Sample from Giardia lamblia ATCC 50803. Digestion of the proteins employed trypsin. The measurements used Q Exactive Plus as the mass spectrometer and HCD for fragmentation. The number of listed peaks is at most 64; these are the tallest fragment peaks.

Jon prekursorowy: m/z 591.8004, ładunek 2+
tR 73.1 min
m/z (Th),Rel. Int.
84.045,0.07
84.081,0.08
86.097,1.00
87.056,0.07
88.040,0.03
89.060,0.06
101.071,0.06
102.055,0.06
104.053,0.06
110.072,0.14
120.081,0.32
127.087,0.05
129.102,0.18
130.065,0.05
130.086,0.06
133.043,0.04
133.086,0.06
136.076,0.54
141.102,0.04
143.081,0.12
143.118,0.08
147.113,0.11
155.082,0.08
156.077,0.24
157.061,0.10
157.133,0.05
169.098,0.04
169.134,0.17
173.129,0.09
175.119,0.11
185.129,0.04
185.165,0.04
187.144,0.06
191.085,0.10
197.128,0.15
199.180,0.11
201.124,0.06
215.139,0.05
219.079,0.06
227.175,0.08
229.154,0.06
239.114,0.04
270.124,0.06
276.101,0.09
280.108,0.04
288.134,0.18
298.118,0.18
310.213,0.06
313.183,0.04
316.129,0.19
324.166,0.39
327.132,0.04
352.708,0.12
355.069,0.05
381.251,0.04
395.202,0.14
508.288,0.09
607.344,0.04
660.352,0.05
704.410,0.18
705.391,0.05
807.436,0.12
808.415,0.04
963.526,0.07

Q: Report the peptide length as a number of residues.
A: Residues: 10.

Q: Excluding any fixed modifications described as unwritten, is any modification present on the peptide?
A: Modifications to report: none.

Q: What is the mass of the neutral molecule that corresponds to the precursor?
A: Using (m/z − 1.00728) × 2, the mass is 1181.586 Da.

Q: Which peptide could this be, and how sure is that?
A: EWYPVIAPAH
Estimated confidence: very strong

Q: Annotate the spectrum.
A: imm. E-H2O (84.05), imm. L/I (86.10), a1 (102.06), imm. H (110.07), imm. Y (136.08), int. AP-CO (141.10), y1 (156.08), int. IA-CO (157.13), int. AP (169.10), int. PV-CO (169.13), int. IA (185.13), int. PV (197.13), a2 (288.13), b2-H2O (298.12), int. PVI (310.21), b2 (316.13), y3 (324.17), y7++ (352.71), int. PVIA (381.25), y4 (395.20), y5 (508.29), y7 (704.41)

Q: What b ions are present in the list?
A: b2.

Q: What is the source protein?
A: Small ribosomal subunit protein eS1 (GL50803_16265, A8BS79, Giardia intestinalis), residues 26 to 35.

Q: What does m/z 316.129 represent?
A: Peak m/z 316.129 -> b2: the first 2 residues (EW), charge 1+.

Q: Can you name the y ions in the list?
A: y1, y3, y4, y5 and y7.